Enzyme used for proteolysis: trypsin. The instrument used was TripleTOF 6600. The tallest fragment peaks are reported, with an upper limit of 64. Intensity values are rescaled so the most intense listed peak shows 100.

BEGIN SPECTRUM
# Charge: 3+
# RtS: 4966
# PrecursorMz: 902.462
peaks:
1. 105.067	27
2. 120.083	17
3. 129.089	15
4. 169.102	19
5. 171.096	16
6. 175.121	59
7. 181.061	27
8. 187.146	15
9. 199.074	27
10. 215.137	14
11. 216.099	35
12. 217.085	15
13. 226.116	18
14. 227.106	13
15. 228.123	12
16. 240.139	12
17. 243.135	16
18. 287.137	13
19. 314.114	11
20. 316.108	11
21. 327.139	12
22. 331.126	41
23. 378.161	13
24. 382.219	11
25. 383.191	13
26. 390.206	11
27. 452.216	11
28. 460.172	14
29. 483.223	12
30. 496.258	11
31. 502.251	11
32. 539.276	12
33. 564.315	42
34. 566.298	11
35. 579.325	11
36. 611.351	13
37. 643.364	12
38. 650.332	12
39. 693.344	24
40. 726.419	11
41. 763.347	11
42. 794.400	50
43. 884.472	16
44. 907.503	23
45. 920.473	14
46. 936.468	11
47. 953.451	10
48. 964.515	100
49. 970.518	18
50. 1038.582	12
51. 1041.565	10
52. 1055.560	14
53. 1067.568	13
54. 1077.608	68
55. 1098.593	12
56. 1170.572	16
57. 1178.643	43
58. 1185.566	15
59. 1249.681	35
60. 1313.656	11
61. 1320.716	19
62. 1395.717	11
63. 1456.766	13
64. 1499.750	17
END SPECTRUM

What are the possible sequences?
SQDEINKRVDEAAATLGLTEFLER
Estimated confidence: near certain

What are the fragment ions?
{"y8": 964.52, "y9": 1077.61, "y1": 175.12, "y6": 794.40, "y10": 1178.64, "y4": 564.32, "b3": 331.13, "b2": 216.10, "y11": 1249.68, "b2-NH3": 199.07, "y5": 693.34, "y7": 907.50, "y12": 1320.72, "immonium F": 120.08, "int(EI)": 243.14, "b10": 1185.57, "b4": 460.17, "y2-NH3": 287.14, "int(EFL)": 390.21}

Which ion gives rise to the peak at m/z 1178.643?
m/z 1178.643 = y10; the last 10 residues (TLGLTEFLER), charge 1+.